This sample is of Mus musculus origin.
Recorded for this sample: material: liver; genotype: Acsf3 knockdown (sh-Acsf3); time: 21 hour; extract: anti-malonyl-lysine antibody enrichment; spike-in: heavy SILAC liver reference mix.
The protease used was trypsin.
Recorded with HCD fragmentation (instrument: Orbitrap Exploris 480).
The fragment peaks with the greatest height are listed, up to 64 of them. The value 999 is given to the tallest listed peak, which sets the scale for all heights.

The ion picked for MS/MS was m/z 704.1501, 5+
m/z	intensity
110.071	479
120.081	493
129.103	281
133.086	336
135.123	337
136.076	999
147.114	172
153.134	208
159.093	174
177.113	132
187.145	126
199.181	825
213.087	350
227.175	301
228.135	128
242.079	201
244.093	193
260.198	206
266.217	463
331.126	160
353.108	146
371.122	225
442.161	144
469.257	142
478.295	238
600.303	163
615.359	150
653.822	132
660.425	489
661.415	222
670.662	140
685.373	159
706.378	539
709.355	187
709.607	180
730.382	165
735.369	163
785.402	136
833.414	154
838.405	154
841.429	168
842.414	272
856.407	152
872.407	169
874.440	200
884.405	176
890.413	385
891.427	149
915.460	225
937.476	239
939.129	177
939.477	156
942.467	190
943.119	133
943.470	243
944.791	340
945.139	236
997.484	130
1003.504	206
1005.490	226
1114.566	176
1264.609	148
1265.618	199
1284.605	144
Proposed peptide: LLQDSGAPDGTLNIIHGQHDAVNFIC[+57.0215]DHPDIK[+6.0201], 0.90
Mods: carbamidomethylation on C26 and a heavy SILAC label on K32
Elemental formula: C146[13C]6H236N44O50S
Calculated mass: 3515.7199 Da
Intensity explained: 35%
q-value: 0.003
From protein: Methylmalonate-semialdehyde/malonate-semialdehyde dehydrogenase [acylating], mitochondrial (Aldh6a1, Q9EQ20)
Neutral mass: 3515.714 Da
Ions assigned:
H immonium	110.071
F immonium	120.081
y1-H2O	135.123
y1	153.134
a2	199.181
b2	227.175
y2	266.217
QDS internal	331.126
y4	478.295
y5	615.359
y12-NH3²⁺	709.355
y6	730.382
y7-H2O	872.407
y7	890.413
y25³⁺	944.791
y8	1003.504
y10	1264.609
y10+i	1265.618